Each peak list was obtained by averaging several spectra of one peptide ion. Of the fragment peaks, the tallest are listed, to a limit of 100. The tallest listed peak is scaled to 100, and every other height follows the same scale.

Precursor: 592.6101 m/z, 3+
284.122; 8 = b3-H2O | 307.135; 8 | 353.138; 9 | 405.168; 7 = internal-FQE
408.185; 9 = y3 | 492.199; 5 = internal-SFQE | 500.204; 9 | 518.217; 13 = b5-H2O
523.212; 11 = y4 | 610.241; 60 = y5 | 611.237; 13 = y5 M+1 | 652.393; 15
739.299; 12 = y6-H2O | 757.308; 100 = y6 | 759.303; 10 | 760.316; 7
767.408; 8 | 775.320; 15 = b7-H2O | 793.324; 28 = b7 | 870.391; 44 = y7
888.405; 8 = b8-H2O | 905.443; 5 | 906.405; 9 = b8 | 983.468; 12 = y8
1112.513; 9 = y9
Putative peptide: EATSFQELLFSDTC[Carbamidomethyl]K (99%)
Mods: carbamidomethylation on C14
Molecular formula: C77H118N18O28S
Calculated monoisotopic mass: 1774.8084 Da
Bonds covered: 7 of 14

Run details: The biological source of the sample is Zea mays. Fragmentation was carried out by CID.